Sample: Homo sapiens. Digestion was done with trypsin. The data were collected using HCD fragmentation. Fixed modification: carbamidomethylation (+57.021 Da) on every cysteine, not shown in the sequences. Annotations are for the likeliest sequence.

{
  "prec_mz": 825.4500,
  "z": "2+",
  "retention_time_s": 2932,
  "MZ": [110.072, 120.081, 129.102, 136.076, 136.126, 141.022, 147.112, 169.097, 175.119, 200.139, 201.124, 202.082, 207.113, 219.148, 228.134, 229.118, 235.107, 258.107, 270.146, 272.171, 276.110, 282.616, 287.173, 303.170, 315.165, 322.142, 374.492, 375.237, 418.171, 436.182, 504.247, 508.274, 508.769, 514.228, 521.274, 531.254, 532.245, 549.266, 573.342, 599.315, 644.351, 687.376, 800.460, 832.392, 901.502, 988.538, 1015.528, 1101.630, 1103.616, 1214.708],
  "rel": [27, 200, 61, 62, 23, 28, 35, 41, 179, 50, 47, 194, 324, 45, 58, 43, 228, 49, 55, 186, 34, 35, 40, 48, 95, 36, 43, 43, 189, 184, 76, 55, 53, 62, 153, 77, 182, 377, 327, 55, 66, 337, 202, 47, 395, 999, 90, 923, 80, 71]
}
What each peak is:
175.12: y1 +R
687.38: y6
800.46: y7 +L
901.50: y8 +T
988.54: y9 +S
1101.63: y10 +I
1214.71: y11 +I
235.11: b2 +SF
322.14: b3 +S
436.18: b4 +N
549.27: b5 +I
418.17: b4-H2O
531.25: b5-H2O
207.11: a2
521.27: a5
200.14: int. AK
201.12: int. IS
202.08: int. SN
228.13: int. NI
229.12: int. LN[Deamidated]
270.15: int. PTA
315.17: int. SNI
120.08: imm(F)
Peptide call: SFSNIISTLN[Deamidated]PTAKR
Probability correct: 0.99
PTMs: deamidation on N10
Calculated monoisotopic mass: 1648.8784 Da
Precursor mass error: +4.2 ppm
Backbone bonds with an ion: 9 of 14
From protein: Glutaminyl-peptide cyclotransferase (QPCT, Q16769)
Location: 119-133
Species: Homo sapiens